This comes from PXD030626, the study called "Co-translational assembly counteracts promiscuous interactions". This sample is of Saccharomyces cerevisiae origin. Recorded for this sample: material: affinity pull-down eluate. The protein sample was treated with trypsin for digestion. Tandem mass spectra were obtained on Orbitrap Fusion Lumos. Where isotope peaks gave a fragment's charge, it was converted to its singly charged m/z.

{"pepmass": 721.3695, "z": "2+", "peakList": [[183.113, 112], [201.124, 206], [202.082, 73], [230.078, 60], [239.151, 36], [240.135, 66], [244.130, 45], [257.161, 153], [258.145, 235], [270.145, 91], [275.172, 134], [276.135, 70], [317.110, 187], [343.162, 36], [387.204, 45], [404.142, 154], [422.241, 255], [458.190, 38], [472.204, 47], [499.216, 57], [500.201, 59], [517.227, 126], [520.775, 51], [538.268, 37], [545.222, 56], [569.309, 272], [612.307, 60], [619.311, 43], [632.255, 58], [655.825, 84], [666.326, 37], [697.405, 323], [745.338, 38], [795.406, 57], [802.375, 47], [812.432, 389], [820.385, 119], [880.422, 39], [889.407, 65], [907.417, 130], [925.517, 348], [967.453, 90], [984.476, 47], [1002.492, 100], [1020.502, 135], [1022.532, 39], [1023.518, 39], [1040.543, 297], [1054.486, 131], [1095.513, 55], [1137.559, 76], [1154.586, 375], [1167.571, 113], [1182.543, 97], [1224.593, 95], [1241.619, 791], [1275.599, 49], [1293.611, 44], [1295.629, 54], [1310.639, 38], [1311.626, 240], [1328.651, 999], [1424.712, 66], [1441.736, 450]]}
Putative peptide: ISSNDLDKFFQK
Estimated probability: 99%
Modified residues: none | Molecular formula: C65H100N16O21 | Intensity explained: 84% | Bond coverage: 11 of 11 | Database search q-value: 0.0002 | Neutral mass: 1440.724 Da
Fragment assignments: 183.113 [b2-H2O], 201.124 [b2], 202.082 [internal-SN], 230.078 [internal-ND], 244.130 [internal-DK], 257.161 [y2-H2O], 258.145 [y2-NH3], 270.145 [b3-H2O], 275.172 [y2], 276.135 [internal-FQ], 317.110 [internal-SND], 343.162 [internal-NDL], 404.142 [internal-SSND], 422.241 [y3], 458.190 [internal-NDLD], 499.216 [b5-H2O], 500.201 [b5-NH3], 517.227 [b5], 520.775 [y8²⁺], 538.268 [internal-DKFF], 569.309 [y4], 655.825 [y11-H2O²⁺], 697.405 [y5], 745.338 [b7], 795.406 [y6-NH3], 812.432 [y6], 925.517 [y7], 1002.492 [b9-H2O], 1020.502 [b9], 1022.532 [y8-H2O], 1023.518 [y8-NH3], 1040.543 [y8], 1137.559 [y9-NH3], 1154.586 [y9], 1167.571 [b10], 1224.593 [y10-NH3], 1241.619 [y10], 1295.629 [b11], 1310.639 [y11-H2O], 1311.626 [y11-NH3], 1328.651 [y11], 1441.736 [parent]